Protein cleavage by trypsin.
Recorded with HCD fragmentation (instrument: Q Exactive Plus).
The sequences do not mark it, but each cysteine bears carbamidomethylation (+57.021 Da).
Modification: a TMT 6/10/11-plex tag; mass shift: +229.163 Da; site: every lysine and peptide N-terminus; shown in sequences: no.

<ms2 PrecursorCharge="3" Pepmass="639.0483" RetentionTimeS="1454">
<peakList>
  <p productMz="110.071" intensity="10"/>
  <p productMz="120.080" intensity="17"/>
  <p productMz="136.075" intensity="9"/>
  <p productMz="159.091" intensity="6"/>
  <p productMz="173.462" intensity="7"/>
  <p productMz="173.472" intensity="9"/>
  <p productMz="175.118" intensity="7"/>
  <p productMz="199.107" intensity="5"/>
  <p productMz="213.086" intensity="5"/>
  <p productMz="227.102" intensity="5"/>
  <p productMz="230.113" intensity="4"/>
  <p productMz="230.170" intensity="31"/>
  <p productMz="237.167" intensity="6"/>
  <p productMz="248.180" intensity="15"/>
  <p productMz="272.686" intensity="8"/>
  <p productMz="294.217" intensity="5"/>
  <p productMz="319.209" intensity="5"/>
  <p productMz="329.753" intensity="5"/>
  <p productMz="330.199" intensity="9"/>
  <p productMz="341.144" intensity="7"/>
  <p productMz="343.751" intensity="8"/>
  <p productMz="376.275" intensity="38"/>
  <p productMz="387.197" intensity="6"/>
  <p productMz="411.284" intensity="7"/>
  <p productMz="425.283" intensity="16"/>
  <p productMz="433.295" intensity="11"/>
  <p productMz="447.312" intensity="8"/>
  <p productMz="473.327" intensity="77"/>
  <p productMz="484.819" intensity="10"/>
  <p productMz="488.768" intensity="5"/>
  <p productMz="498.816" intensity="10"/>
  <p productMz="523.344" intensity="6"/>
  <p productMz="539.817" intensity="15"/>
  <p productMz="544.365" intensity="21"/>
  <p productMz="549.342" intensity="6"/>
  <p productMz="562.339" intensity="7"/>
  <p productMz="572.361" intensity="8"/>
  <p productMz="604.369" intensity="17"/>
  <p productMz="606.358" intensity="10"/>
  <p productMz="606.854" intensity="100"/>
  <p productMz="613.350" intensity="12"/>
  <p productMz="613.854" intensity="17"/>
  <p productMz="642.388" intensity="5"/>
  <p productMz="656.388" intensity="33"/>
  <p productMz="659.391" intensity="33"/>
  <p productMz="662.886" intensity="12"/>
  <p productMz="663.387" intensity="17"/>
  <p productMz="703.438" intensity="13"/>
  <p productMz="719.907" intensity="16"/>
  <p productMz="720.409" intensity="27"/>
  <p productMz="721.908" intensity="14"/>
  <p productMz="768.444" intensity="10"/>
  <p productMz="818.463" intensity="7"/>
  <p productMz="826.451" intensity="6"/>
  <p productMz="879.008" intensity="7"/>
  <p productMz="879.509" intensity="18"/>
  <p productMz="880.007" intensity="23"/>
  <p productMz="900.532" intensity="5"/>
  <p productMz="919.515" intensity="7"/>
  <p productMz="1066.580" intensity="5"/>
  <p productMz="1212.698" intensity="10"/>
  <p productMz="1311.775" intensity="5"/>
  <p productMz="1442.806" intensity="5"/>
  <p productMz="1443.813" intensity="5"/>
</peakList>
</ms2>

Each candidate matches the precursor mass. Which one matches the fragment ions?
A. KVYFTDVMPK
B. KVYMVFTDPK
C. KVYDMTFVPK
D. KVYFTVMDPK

A fits best. Counting the matched b and y ions gives 19 for A, 9 for B, 9 for C and 13 for D.

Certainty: 99%
Peak labels: 120.080 [imm(F)]; 136.075 [imm(Y)]; 230.170 [tag ion]; 237.167 [y2^2+]; 294.217 [b1^2+]; 343.751 [b2^2+]; 376.275 [y1]; 425.283 [b3^2+]; 473.327 [y2]; 498.816 [b4^2+]; 549.342 [b5^2+]; 604.369 [y3]; 606.854 [b6^2+]; 656.388 [b7^2+]; 703.438 [y4]; 721.908 [b8^2+]; 818.463 [y5]; 919.515 [y6]; 1066.580 [y7]; 1212.698 [b6]; 1311.775 [b7]; 1442.806 [b8]; 1443.813 [b8 isotope]